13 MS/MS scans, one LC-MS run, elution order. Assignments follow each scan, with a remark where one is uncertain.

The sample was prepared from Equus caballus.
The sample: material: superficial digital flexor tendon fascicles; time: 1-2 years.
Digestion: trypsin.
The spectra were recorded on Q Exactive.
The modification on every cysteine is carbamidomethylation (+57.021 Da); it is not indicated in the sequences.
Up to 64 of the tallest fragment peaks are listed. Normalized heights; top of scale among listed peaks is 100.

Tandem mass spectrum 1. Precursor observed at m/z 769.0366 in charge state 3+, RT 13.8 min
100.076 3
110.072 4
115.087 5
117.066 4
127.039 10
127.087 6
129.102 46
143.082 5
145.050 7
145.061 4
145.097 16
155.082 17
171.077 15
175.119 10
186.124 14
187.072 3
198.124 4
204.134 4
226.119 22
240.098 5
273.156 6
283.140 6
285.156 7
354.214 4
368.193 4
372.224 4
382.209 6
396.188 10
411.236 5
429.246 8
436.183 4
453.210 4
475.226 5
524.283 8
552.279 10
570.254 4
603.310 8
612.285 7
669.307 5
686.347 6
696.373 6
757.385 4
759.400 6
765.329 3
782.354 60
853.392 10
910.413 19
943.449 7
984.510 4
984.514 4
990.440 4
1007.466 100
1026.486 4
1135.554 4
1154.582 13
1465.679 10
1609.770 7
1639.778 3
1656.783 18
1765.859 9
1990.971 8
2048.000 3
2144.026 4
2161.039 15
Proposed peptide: GSP[Oxidation]GP[Oxidation]QGVKGESGKPGAP[Oxidation]GHNGER
Estimated probability: 70%
Not ruled out: none of these, probability 30%
Matched peaks: immonium H = 110.072, a(2) = 117.066, int. PG-CO = 127.087, int. P[Oxidation]G-CO = 143.082, b(2) = 145.061, int. PG = 155.082, int. P[Oxidation]G = 171.077, y(1) = 175.119, int. KG = 186.124, int. GE = 187.072, int. PGA = 226.119, b(3)-H2O = 240.098, int. SGK = 273.156, int. QGV = 285.156, int. KPGA = 354.214, int. PGAP[Oxidation]G = 396.188, y(4) = 475.226, y(5) = 612.285, y(6) = 669.307, y(7)-NH3 = 765.329, y(7) = 782.354, y(8) = 853.392, y(9) = 910.413, y(10)-NH3 = 990.440, y(10) = 1007.466, b(11) = 1026.486, y(11) = 1135.554, y(15) = 1465.679, y(20) = 1990.971, y(21) = 2048.000, y(22)-NH3 = 2144.026, y(22) = 2161.039

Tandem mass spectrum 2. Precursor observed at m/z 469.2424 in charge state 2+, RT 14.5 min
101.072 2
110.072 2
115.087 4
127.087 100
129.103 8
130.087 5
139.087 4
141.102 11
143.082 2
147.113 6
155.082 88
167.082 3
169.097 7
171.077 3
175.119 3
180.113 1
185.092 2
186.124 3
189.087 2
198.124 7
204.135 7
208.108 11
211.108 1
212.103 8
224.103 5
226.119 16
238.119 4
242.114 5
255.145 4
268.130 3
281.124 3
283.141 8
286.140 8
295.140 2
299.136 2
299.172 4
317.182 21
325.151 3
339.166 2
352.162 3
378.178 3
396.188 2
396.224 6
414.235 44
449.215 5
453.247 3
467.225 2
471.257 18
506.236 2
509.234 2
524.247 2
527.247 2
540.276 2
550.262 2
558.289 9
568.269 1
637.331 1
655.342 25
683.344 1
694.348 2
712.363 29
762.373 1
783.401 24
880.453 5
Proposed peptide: GPAGPSGPP[Oxidation]GK
Estimated probability: 75%
Not ruled out: none of these, probability 25%
Matched peaks: a(2) = 127.087, y(1)-H2O = 129.103, y(1)-NH3 = 130.087, int. PA-CO = 141.102, int. P[Oxidation]G-CO = 143.082, y(1) = 147.113, b(2) = 155.082, int. PS-H2O = 167.082, int. PA = 169.097, int. P[Oxidation]G = 171.077, int. PS = 185.092, y(2)-H2O = 186.124, a(3) = 198.124, y(2) = 204.135, b(3)-H2O = 208.108, int. PP[Oxidation] = 211.108, int. GPS-H2O = 224.103, b(3) = 226.119, int. GPS = 242.114, a(4) = 255.145, int. GPP[Oxidation] = 268.130, b(4) = 283.141, int. GPSG = 299.136, y(3)-H2O = 299.172, y(3) = 317.182, int. GPP[Oxidation]G = 325.151, int. PSGP = 339.166, y(4)-H2O = 396.224, y(4) = 414.235, b(6)-H2O = 449.215, b(6) = 467.225, y(5) = 471.257, b(7)-H2O = 506.236, int. PSGPP[Oxidation]G = 509.234, b(7) = 524.247, y(6)-H2O = 540.276, y(6) = 558.289, y(7)-H2O = 637.331, y(7) = 655.342, y(8)-H2O = 694.348, y(8) = 712.363, y(9) = 783.401, y(10) = 880.453

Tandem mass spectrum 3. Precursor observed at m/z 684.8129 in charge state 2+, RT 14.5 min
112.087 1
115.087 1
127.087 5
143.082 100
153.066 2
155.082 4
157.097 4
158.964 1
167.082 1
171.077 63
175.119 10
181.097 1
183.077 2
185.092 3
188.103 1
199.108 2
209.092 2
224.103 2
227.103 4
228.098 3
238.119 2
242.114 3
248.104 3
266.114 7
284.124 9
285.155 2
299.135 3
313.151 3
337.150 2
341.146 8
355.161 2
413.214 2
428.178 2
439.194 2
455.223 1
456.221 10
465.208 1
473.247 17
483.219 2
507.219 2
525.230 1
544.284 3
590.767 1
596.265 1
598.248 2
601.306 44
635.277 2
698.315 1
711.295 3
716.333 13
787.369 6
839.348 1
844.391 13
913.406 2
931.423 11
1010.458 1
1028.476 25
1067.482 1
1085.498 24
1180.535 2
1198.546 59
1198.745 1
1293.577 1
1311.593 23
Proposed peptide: GEAGPP[Oxidation]GAPGQDGSR
Estimated probability: 20%
Not ruled out: GEAGP[Oxidation]PGAPGQDGSR, probability 15%; none of these, probability 65%
These differ only in where the modification sits.
Matched peaks, assuming the first: immonium R-NH3 = 112.087, y(1) = 175.119, b(6)-H2O = 507.219, b(6) = 525.230, b(8)-H2O = 635.277, y(7)-H2O = 698.315, y(7) = 716.333, y(8) = 787.369, y(9) = 844.391, y(14)-H2O = 1293.577, y(14) = 1311.593

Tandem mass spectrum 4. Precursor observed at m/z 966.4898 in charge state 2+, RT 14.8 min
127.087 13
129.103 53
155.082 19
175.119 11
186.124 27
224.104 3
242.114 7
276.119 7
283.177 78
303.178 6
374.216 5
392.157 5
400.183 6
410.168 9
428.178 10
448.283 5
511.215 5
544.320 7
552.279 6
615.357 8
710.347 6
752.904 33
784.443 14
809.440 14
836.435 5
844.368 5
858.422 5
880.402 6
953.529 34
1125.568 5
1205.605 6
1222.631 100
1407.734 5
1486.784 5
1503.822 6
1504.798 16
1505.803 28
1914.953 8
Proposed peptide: GPSGEPGKP[Oxidation]GDKGHAGLAGAR
Estimated probability: 70%
Not ruled out: none of these, probability 30%
Matched peaks: a(2) = 127.087, b(2) = 155.082, y(1) = 175.119, int. GK = 186.124, b(3)-H2O = 224.104, b(3) = 242.114, int. PGK = 283.177, y(3) = 303.178, y(4) = 374.216, a(5) = 400.183, b(5)-H2O = 410.168, b(5) = 428.178, y(6) = 544.320, y(7) = 615.357, b(8) = 710.347, y(16)++ = 752.904, y(9) = 809.440, y(13)-NH3 = 1205.605, y(13) = 1222.631, y(15) = 1407.734, y(16)-H2O = 1486.784, y(16) = 1504.798, y(16) iso1 = 1505.803

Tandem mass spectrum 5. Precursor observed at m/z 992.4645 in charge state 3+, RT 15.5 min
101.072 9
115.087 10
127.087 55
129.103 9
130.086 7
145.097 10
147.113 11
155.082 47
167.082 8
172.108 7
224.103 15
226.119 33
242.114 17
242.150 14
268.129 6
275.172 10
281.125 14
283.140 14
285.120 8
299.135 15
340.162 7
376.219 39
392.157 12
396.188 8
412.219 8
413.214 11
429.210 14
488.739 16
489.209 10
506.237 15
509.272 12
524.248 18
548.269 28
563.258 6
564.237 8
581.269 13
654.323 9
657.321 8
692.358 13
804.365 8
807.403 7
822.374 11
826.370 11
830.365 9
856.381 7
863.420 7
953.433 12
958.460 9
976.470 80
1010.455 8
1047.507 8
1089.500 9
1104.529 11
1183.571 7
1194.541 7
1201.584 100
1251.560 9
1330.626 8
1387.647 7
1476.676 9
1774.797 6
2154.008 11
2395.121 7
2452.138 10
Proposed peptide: unknown

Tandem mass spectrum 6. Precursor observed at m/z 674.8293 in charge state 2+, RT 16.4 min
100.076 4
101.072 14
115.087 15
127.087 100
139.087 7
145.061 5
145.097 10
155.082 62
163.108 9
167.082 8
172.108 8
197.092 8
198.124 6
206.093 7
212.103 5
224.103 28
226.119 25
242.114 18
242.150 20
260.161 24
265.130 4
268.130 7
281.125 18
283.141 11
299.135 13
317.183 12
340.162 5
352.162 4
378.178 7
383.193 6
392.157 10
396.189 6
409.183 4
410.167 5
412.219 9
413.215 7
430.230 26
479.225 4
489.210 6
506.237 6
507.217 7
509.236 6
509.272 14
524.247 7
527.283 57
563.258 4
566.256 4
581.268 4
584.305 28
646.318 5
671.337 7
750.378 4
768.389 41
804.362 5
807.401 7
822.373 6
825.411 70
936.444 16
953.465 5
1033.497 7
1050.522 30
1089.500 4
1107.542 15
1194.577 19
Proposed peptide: GPSGPQGPSGPP[Oxidation]GP[Oxidation]K
Estimated probability: 75%
Not ruled out: none of these, probability 25%
Matched peaks: immonium Q = 101.072, a(2) = 127.087, int. SG = 145.061, b(2) = 155.082, int. PQ-CO = 198.124, b(3)-H2O = 224.103, int. PQ = 226.119, b(3) = 242.114, y(2)-H2O = 242.150, y(2) = 260.161, int. GPP[Oxidation] = 268.130, b(4)-H2O = 281.125, int. GPQ = 283.141, b(4) = 299.135, y(3) = 317.183, int. GPQG = 340.162, b(5)-H2O = 378.178, b(5) = 396.189, y(4)-H2O = 412.219, y(4) = 430.230, b(6)-H2O = 506.237, b(6)-NH3 = 507.217, int. PSGPP[Oxidation]G = 509.236, b(6) = 524.247, y(5) = 527.283, b(7)-H2O = 563.258, b(7) = 581.268, y(6) = 584.305, y(14)++ = 646.318, y(7) = 671.337, y(8)-H2O = 750.378, y(8) = 768.389, b(10)-H2O = 804.362, y(9)-H2O = 807.401, b(10) = 822.373, y(9) = 825.411, y(10)-NH3 = 936.444, y(10) = 953.465, y(11)-NH3 = 1033.497, y(11) = 1050.522, b(13) = 1089.500, y(12) = 1107.542, y(13) = 1194.577

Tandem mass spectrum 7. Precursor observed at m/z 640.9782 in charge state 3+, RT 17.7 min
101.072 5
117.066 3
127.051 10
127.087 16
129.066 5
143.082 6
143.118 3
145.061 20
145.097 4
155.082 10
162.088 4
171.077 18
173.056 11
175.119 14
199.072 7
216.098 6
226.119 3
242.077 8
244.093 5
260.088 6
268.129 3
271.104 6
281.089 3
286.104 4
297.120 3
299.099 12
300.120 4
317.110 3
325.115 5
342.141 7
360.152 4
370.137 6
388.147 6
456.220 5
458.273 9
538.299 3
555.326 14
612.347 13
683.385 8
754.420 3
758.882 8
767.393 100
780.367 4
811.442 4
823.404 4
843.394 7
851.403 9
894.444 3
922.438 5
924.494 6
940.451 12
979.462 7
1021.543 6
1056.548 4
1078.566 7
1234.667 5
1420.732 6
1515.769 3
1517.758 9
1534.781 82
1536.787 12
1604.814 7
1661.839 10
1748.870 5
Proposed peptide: GDSGAP[Oxidation]GERGPP[Oxidation]GAAGPP[Oxidation]GLR
Estimated probability: 75%
Not ruled out: none of these, probability 25%
Matched peaks: int. GA-CO = 101.072, int. GP-CO = 127.087, int. GA = 129.066, int. AA = 143.082, a(2) = 145.061, int. GP = 155.082, int. P[Oxidation]G = 171.077, b(2) = 173.056, y(1) = 175.119, int. SGA = 216.098, int. AGP = 226.119, b(3)-H2O = 242.077, b(3) = 260.088, int. GPP[Oxidation] = 268.129, b(4)-H2O = 299.099, int. P[Oxidation]GE = 300.120, b(4) = 317.110, a(5) = 360.152, b(5)-H2O = 370.137, b(5) = 388.147, int. P[Oxidation]GER = 456.220, y(4) = 458.273, y(5)-NH3 = 538.299, y(5) = 555.326, y(6) = 612.347, y(7) = 683.385, y(8) = 754.420, y(16)-NH3++ = 758.882, y(16)++ = 767.393, y(9) = 811.442, y(10) = 924.494, y(11) = 1021.543, y(12) = 1078.566, y(13) = 1234.667, y(15) = 1420.732, y(16)-H2O = 1515.769, y(17) = 1604.814, y(18) = 1661.839, y(19) = 1748.870

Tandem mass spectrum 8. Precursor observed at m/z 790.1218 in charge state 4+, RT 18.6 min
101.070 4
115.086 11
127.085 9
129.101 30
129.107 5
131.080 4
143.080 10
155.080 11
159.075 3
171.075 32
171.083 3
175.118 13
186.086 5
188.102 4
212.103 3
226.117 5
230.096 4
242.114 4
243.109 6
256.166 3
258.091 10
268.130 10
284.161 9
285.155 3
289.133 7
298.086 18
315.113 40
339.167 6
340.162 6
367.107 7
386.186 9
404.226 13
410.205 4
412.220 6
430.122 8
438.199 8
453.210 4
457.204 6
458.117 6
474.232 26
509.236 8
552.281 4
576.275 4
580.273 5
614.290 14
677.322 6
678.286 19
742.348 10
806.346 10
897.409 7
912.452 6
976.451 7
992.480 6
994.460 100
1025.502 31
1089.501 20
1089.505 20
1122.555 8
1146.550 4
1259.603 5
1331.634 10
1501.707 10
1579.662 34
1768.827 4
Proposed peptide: GGAGPP[Oxidation]GPEGGKGPAGAP[Oxidation]GP[Oxidation]PGAAGTP[Oxidation]GLQGM[Oxidation]P[Oxidation]GER
Estimated probability: 30%
Not ruled out: none of these, probability 70%
Matched peaks: immonium Q = 101.070, y(1) = 175.118, b(3) = 186.086, int. AGP = 226.117, int. GAP[Oxidation] = 242.114, b(4) = 243.109, int. GPP[Oxidation] = 268.130, int. P[Oxidation]GL = 284.161, int. AGPP[Oxidation] = 339.167, b(5) = 340.162, int. PAGAP[Oxidation] = 410.205, int. P[Oxidation]GLQ = 412.220, int. P[Oxidation]GP[Oxidation]PG = 438.199, b(6) = 453.210, y(4)-NH3 = 457.204, y(4) = 474.232, b(13)-H2O++ = 509.236, y(6)-CH4SO = 614.290, y(6) = 678.286, b(19)-H2O++ = 742.348, y(7) = 806.346, y(9)-CH4SO = 912.452, y(9) = 976.451, y(10)-CH4SO = 1025.502, y(10) = 1089.501, b(17) = 1331.634, b(19) = 1501.707, b(22) = 1768.827

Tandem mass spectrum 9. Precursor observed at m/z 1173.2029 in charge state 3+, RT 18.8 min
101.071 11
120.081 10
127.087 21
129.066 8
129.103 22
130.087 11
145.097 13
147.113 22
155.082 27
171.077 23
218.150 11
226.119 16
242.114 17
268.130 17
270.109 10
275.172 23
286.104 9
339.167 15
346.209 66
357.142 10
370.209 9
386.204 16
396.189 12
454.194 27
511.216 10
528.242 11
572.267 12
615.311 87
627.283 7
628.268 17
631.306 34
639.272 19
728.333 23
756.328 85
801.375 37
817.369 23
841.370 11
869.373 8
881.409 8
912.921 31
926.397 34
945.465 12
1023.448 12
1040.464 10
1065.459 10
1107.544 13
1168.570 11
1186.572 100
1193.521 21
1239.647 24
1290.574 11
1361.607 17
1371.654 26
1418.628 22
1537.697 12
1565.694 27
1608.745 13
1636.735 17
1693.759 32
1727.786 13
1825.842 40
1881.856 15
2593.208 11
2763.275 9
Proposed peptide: GAP[Oxidation]GDRGEP[Oxidation]GPP[Oxidation]GPAGFAGPP[Oxidation]GADGQP[Oxidation]GAKGEP[Oxidation]GDAGAK
Estimated probability: 75%
Not ruled out: none of these, probability 25%
Matched peaks: a(2) = 101.071, immonium F = 120.081, int. GP-CO = 127.087, b(2) = 129.066, y(1)-H2O = 129.103, y(1)-NH3 = 130.087, y(1) = 147.113, int. GP = 155.082, int. P[Oxidation]G = 171.077, y(2) = 218.150, int. GPA = 226.119, b(3) = 242.114, int. P[Oxidation]GP = 268.130, y(3) = 275.172, int. P[Oxidation]GD = 286.104, int. P[Oxidation]GPA = 339.167, y(4) = 346.209, int. AP[Oxidation]GD = 357.142, int. P[Oxidation]GAK = 370.209, int. AKGE = 386.204, int. P[Oxidation]GPAG = 396.189, int. PP[Oxidation]GAD = 454.194, int. PP[Oxidation]GADG = 511.216, b(7) = 627.283, int. P[Oxidation]GDRGE = 628.268, y(7) = 631.306, a(8) = 728.333, b(8) = 756.328, y(9) = 817.369, b(9) = 869.373, y(20)++ = 912.921, b(10) = 926.397, y(10) = 945.465, b(11) = 1023.448, b(24)-NH3++ = 1065.459, y(13)-H2O = 1168.570, y(13) = 1186.572, b(13) = 1193.521, b(14) = 1290.574, b(15) = 1361.607, y(15) = 1371.654, b(16) = 1418.628, a(17) = 1537.697, b(17) = 1565.694, a(18) = 1608.745, b(18) = 1636.735, b(19) = 1693.759, y(19) = 1727.786, y(21) = 1881.856

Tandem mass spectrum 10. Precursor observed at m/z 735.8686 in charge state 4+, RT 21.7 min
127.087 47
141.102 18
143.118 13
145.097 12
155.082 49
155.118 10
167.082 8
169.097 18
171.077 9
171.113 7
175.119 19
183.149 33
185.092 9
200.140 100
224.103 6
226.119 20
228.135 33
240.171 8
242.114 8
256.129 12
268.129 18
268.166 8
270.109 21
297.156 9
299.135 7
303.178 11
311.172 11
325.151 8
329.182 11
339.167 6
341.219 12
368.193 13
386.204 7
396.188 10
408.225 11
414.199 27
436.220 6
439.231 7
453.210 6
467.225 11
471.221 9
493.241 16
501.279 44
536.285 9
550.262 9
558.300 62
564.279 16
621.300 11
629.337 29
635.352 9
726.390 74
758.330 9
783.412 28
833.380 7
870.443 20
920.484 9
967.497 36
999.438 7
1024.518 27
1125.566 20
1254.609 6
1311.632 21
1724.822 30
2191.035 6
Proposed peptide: none found

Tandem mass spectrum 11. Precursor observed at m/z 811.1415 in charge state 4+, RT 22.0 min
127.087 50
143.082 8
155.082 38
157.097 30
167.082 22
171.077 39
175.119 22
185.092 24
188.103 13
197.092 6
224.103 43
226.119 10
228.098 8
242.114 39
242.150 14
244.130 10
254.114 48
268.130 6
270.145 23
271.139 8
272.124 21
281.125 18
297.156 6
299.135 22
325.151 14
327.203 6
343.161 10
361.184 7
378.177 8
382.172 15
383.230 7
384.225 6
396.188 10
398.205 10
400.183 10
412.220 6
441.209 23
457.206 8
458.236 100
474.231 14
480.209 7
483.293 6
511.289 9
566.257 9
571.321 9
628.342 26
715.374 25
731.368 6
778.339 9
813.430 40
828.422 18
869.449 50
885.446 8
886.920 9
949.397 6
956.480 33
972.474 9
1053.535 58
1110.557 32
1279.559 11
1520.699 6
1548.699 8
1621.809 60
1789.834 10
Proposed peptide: GPSGPP[Oxidation]GP[Oxidation]DGNKGEP[Oxidation]GVLGAP[Oxidation]GTAGPSGPSGLPGER
Estimated probability: 60%
Not ruled out: none of these, probability 40%
Matched peaks: a(2) = 127.087, int. P[Oxidation]G-CO = 143.082, b(2) = 155.082, int. GV = 157.097, int. PS-H2O = 167.082, int. P[Oxidation]G = 171.077, y(1) = 175.119, int. PS = 185.092, b(3)-H2O = 224.103, int. AGP = 226.119, b(3) = 242.114, int. LGA = 242.150, int. P[Oxidation]GT-H2O = 254.114, int. GPP[Oxidation] = 268.130, int. P[Oxidation]GV = 270.145, a(4) = 271.139, int. P[Oxidation]GT = 272.124, b(4)-H2O = 281.125, b(4) = 299.135, int. GPP[Oxidation]G = 325.151, int. GVLG = 327.203, int. AP[Oxidation]GT = 343.161, y(3) = 361.184, b(5)-H2O = 378.177, int. P[Oxidation]GVL = 383.230, b(5) = 396.188, y(8)-NH3++ = 398.205, int. P[Oxidation]GTAG = 400.183, y(4)-NH3 = 441.209, y(4) = 458.236, int. P[Oxidation]GVLGA = 511.289, b(7) = 566.257, y(5) = 571.321, y(6) = 628.342, y(7) = 715.374, y(9) = 869.449, y(10) = 956.480, y(11) = 1053.535, y(12) = 1110.557, b(14) = 1279.559, a(17) = 1520.699, b(17) = 1548.699, b(20) = 1789.834

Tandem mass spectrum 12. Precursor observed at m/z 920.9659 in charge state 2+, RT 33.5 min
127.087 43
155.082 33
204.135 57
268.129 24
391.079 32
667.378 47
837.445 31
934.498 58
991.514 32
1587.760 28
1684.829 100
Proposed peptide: VGPP[Oxidation]GPSGNAGPP[Oxidation]GPP[Oxidation]GPVGK
Estimated probability: 30%
Not ruled out: none of these, probability 70%
Matched peaks: int. GP-CO = 127.087, int. GP = 155.082, y(2) = 204.135, int. GPP[Oxidation] = 268.129, y(7) = 667.378, y(9) = 837.445, y(10) = 934.498, y(11) = 991.514, y(18) = 1587.760, y(19) = 1684.829

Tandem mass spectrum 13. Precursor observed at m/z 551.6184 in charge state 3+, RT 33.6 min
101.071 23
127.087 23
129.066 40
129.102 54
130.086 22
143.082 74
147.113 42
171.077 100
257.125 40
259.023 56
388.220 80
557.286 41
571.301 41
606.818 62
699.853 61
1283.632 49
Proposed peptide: GAAGLP[Oxidation]GPKGDRGDAGP[Oxidation]K
Estimated probability: 35%
Not ruled out: none of these, probability 65%
Matched peaks: a(2) = 101.071, b(2) = 129.066, y(1)-H2O = 129.102, y(1)-NH3 = 130.086, int. AA = 143.082, y(1) = 147.113, int. P[Oxidation]G = 171.077, b(4) = 257.125, y(4) = 388.220, y(11)++ = 557.286, y(13) = 1283.632